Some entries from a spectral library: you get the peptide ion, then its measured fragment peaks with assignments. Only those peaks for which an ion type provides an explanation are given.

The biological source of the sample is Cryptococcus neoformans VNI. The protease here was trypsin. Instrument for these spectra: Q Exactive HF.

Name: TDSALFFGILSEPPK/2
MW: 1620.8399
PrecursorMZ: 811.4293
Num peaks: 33
70.066 140 imm P
74.061 93 a1
86.097 554 imm L/I
120.081 162 imm F
129.102 74 y1-H2O
147.113 92 y1
189.087 39 a2
199.071 43 b2-H2O
217.082 200 b2
244.165 94 y2
254.149 43 internal-SAL-H2O
261.159 40 internal-LF
272.160 122 internal-SAL
286.103 105 b3-H2O
304.113 174 b3
332.196 36 internal-ALF
341.218 999 y3
347.156 68 a4
357.140 321 b4-H2O
375.151 307 b4
387.187 42 internal-DSAL
419.230 57 internal-SALF
452.253 38 y4-H2O
460.240 118 a5
470.224 178 b5-H2O
470.258 43 y4
488.233 231 b5
557.293 121 y5
607.306 39 a6
617.290 97 b6-H2O
635.302 105 b6
670.376 144 y6
840.479 139 y8
Probability: 99%

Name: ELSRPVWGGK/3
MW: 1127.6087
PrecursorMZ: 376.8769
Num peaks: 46
60.045 127 imm S
70.066 999 imm P
72.081 258 imm V
74.061 72 y1++
84.045 137 imm E-H2O
84.081 244 imm K-NH3
86.097 651 imm L/I
101.108 28 imm K
102.056 71 a1
112.087 83 imm R-NH3
129.103 330 y1-H2O
130.087 121 y1-NH3
147.113 193 y1
159.092 441 imm W
169.134 394 internal-PV-CO
173.129 34 internal-LS-CO
186.124 84 y2-H2O
197.129 704 internal-PV
201.124 27 internal-LS
204.134 175 y2
215.139 169 a2
215.608 120 y4-NH3++
224.121 29 y4++
225.124 166 b2-H2O
234.632 35 b4-H2O++
243.134 16 b2
243.146 18 y3-H2O
244.141 27 internal-SR
261.156 486 y3
283.159 17 b5-H2O++
301.130 25 internal-WGG
312.155 64 b3-H2O
322.183 53 y6++
332.694 18 b6-H2O++
383.207 16 internal-PVW
400.233 116 y7++
430.209 41 y4-NH3
440.232 16 internal-PVWG
440.263 22 internal-SRPV
443.749 434 y8++
447.235 607 y4
468.257 718 b4-H2O
500.289 23 y9++
546.304 54 y5
643.357 83 y6
664.378 174 b6-H2O
Probability: 99%

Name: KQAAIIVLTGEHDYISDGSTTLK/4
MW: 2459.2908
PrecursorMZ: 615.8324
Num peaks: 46
60.045 43 imm S
72.081 449 imm V
74.061 42 y1++
84.045 24 imm E-H2O
84.081 31 imm K-NH3
86.097 999 imm L/I
88.040 15 imm D
101.071 27 imm Q
102.055 14 imm E
110.071 21 imm H
120.081 71 b2-H2O++
129.102 86 y1-H2O
130.087 13 y1-NH3
136.076 65 imm Y
145.061 13 internal-GS
147.113 69 y1
157.133 45 internal-AI-CO
173.129 22 internal-IS-CO
175.072 13 internal-SD-CO
185.128 43 internal-AI
185.165 66 internal-IV-CO
187.144 24 internal-LT-CO
199.180 62 internal-II-CO
201.123 49 internal-IS
203.066 33 internal-SD
213.160 48 internal-IV
215.139 27 internal-LT
227.175 33 internal-II
260.197 21 y2
362.740 43 b7++
399.235 15 b4
416.156 44 internal-HDY
419.281 13 b8++
462.292 14 y4
512.319 148 b5
549.324 14 y5
606.344 76 y6
625.403 158 b6
688.881 19 b13++
689.383 22 b13++ isotope
721.370 29 y7
724.471 74 b7
761.855 16 y14++
770.412 25 b14++
808.403 40 y8
812.380 17 y15++
Probability: 99%

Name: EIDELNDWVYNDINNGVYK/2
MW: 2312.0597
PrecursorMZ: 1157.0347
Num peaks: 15
86.097 343 imm L/I
147.113 492 y1
215.138 172 a2
243.133 198 b2
245.077 435 internal-DE
310.176 999 y2
340.151 168 b3-H2O
358.160 531 b3
409.243 273 y3
466.265 295 y4
469.193 303 b4-H2O
487.201 584 b4
580.310 230 y5
582.280 200 b5-H2O
600.287 336 b5
Probability: 99%